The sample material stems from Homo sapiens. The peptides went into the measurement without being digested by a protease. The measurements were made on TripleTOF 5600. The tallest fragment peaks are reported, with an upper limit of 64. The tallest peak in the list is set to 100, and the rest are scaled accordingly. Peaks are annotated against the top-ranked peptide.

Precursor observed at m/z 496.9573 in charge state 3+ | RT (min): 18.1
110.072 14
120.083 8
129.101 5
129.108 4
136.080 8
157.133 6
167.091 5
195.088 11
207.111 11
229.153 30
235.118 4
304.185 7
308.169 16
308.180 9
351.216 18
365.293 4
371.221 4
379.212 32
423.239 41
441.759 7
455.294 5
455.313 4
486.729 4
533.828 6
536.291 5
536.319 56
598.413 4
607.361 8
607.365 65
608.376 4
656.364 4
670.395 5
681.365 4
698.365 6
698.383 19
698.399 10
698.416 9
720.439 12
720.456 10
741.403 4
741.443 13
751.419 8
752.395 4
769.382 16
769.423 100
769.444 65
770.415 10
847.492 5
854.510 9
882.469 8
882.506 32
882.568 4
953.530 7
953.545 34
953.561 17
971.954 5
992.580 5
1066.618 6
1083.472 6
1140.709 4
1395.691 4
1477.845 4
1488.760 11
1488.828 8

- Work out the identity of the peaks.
    229.15 y2
  423.24 y4
  536.32 y5
  607.36 y6
  304.19 y6^2+
  720.44 y7
  455.29 b4
  698.38 b7
  769.42 b8
  882.51 b9
  441.76 b9^2+
  953.55 b10
  1066.62 b11
  681.37 b7-17
  751.42 b8-18
  752.40 b8-17
  854.51 a9
  195.09 internal-GH
  235.12 internal-HP
  379.21 internal-ALGH
  110.07 immonium H

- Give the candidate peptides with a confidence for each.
  * KVNIEGGAIALGHPL	99%

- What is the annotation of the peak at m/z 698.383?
  m/z 698.383 represents b7, namely the first 7 residues (KVNIEGG), charge 1+.

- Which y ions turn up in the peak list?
  y2, y4, y5, y6 and y7.

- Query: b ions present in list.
  b4, b7, b8, b9, b10 and b11.